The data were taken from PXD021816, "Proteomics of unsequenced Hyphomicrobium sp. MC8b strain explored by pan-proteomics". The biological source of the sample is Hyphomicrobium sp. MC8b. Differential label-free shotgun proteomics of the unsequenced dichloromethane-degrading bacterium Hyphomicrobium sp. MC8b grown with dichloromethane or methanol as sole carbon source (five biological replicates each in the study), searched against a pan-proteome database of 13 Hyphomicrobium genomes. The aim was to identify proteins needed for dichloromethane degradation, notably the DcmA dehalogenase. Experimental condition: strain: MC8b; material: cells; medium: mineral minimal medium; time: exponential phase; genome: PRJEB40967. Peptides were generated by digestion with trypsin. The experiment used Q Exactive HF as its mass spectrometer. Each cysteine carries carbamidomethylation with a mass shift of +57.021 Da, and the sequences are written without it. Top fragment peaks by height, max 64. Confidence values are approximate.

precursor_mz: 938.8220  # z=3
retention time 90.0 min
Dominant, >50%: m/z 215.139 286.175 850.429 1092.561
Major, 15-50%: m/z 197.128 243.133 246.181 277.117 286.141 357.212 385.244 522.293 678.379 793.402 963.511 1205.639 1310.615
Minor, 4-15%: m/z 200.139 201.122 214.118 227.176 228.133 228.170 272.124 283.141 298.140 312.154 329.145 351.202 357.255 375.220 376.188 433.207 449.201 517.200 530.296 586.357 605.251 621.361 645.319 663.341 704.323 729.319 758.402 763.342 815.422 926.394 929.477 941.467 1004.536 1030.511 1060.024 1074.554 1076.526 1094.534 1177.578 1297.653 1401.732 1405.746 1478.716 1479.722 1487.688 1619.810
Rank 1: TIAVYDLGGGTFDVSILEIGDGVFEVK 0.99
Cleavages seen: 16 of 26; Precursor neutral mass: 2813.444 Da
Explained peaks:
- 197.128: b2-H2O
- 201.122: internal-SI
- 215.139: b2
- 227.176: internal-IL
- 228.133: internal-LGG
- 228.170: y2-H2O
- 243.133: internal-LE
- 246.181: y2
- 272.124: internal-DGV
- 277.117: internal-FE
- 286.141: internal-DLG
- 286.175: b3
- 329.145: internal-GDGV
- 357.212: y3-H2O
- 375.220: y3
- 376.188: internal-VFE
- 385.244: b4
- 433.207: internal-GVFE
- 449.201: internal-AVYD
- 522.293: y4
- 530.296: b5-H2O
- 621.361: y5
- 645.319: b6-H2O
- 663.341: b6
- 678.379: y6
- 758.402: b7-H2O
- 793.402: y7
- 815.422: b8-H2O
- 850.429: y8
- 929.477: b10-H2O
- 963.511: y9
- 1030.511: b11-H2O
- 1074.554: y10-H2O
- 1092.561: y10
- 1177.578: b12-H2O
- 1205.639: y11
- 1310.615: b13
- 1405.746: y13
- 1478.716: b15-H2O
- 1479.722: b15-H2O iso1